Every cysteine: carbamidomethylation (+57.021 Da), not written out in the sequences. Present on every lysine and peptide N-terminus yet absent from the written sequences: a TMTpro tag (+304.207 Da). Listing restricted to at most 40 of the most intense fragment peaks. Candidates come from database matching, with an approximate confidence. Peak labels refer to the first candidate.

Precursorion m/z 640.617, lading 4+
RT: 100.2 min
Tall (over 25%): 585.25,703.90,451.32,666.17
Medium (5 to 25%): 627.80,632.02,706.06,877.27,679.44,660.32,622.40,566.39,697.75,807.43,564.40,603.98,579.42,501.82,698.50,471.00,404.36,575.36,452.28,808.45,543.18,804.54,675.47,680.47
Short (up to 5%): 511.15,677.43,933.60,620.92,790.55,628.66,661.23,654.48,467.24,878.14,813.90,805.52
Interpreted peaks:
451.32 → y1 +K
564.40 → y2 +L
679.44 → y3 +D
807.43 → y4 +Q
677.43 → y6++ +NK
706.06 → y7++ +G
813.90 → y9++ +SE
675.47 → b4
804.54 → b5 +E
933.60 → b6 +E
575.36 → b8++ +SE
603.98 → b9++ +G
877.27 → b11++ +NK
501.82 → b7-H2O++
566.39 → b8-H2O++
452.28 → y1 iso1
680.47 → y3 iso1
805.52 → b5 iso1
808.45 → y4 iso1
Peptide matches:
1) VASLEESEGNKQDLK [high]
Modifications: only the fixed ones
Chemical formula: C92[13C]21H190N22[15N]6O37
Explained intensity: 37%
Backbone bonds with an ion: 9 of 14
Residues whose order the peaks leave open: V1-L4, S7-E8, N10-K11

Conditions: Sample from Homo sapiens. Peptides were generated by digestion with trypsin. The mass spectrometer used was Orbitrap Fusion, with CID as the fragmentation method. Expect fragment mass errors of up to 0.5 m/z.